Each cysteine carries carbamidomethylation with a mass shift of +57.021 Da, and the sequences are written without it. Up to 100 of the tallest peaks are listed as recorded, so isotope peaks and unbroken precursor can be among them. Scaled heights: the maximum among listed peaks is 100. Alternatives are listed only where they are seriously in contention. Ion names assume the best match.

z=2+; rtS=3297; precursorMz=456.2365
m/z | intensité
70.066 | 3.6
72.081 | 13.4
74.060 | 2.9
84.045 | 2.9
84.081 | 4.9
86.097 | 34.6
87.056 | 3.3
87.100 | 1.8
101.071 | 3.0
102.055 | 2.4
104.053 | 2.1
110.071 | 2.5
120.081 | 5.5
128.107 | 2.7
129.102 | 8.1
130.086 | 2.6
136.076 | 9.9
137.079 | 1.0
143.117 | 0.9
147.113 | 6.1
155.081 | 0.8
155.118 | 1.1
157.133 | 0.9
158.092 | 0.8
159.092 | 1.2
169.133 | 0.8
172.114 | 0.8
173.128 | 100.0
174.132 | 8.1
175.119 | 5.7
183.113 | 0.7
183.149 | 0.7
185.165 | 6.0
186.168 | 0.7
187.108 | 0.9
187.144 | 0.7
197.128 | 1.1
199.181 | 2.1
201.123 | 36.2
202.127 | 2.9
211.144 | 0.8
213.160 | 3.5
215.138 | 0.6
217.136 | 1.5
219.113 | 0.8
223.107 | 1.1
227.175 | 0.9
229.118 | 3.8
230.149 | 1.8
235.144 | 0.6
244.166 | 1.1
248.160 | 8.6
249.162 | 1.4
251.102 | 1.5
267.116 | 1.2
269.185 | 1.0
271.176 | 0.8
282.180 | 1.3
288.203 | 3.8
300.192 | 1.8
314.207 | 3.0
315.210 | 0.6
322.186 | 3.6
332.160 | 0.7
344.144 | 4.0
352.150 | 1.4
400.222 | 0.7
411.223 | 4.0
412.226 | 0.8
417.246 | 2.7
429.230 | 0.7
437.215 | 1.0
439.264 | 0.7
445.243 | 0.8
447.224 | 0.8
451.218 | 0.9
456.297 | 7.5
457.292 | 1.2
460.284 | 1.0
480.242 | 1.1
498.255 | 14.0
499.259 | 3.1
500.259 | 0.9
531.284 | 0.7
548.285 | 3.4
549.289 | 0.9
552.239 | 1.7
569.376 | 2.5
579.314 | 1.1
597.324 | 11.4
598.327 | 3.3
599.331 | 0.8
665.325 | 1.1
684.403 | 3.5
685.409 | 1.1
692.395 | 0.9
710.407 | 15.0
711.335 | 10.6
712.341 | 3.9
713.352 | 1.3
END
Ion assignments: 147.11 = y1 +K, 244.17 = y2 +P, 84.05 = b1 +(+26.02)-G, 197.13 = b2 +L, 480.24 = b5 +PGE, 129.10 = y1-H2O, 130.09 = y1-NH3, 169.13 = a2, 447.22 = precursor-H2O++, 70.07 = imm(P), 84.08 = imm(K-NH3), 86.10 = imm(L/I), 102.06 = imm(E), 104.05 = imm(M), 87.10 = imm(L/I) 13C
Candidate peptides: {"(+26.02)-GLPGEMGPK": "about even, 40%", "another sequence or form": "about even, 60%"}

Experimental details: organism=Homo sapiens. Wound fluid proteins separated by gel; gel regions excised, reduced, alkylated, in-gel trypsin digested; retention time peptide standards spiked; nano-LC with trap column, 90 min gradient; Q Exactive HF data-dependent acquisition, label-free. Sample details: material: wound fluid; clinical group: fingertip amputation wound; treatment: silicone finger cap. The protease used was trypsin. Tandem mass spectra were obtained on Q Exactive HF.